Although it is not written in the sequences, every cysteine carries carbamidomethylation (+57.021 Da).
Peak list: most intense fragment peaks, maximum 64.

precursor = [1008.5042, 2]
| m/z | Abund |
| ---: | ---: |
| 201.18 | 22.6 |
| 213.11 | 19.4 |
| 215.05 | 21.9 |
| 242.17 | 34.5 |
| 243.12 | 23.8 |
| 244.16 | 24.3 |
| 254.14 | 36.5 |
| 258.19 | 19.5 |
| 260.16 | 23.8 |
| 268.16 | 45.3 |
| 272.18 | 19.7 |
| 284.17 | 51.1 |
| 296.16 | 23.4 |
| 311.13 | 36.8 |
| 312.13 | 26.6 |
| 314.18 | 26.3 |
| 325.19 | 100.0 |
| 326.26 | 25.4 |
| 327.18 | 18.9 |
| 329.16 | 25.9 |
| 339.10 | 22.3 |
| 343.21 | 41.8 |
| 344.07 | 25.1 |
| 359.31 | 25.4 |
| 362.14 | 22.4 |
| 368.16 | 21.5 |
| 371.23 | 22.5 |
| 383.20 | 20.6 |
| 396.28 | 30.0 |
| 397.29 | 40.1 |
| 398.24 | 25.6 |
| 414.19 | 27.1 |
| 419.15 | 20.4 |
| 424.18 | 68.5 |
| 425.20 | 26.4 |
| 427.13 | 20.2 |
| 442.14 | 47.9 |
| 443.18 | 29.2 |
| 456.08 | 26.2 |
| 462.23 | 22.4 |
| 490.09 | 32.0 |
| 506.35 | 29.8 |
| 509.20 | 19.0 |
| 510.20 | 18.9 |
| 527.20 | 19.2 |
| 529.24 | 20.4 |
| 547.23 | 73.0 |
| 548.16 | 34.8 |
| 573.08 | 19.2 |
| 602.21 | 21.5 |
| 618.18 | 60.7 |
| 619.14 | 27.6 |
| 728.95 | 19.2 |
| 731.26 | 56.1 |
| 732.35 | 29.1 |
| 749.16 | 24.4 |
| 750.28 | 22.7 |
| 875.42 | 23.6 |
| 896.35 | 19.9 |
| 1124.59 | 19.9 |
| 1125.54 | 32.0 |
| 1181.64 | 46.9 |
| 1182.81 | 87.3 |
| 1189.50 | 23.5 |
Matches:
#1 AGLTVMFDGPMFNEFVIK (high, 99%)
Calculated mass: 2014.9896 Da; Error: +2.1 ppm; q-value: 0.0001; Neutral mass: 2014.994 Da
Identified fragments: 325.19 [b_4-H2O], 424.18 [b_5-H2O], 442.14 [b_5], 1181.64 [y_10], 343.21 [b_4], 242.17 [b_3], 506.35 [y_4], 425.20 [b_5-H2O isotope], 359.31 [y_3], 260.16 [y_2], 896.35 [y_7], 1124.59 [y_9]

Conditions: The biological source of the sample is Bacillus subtilis subsp. subtilis NCIB 3610 = ATCC 6051 = DSM 10. Sample details: strain: NCIB 3610; material: pellicle biofilm cells; time: 32 h. Digestion protease: trypsin. Peptide fragmentation: HCD. Fragments were measured at unit resolution, so match them within 0.5 m/z.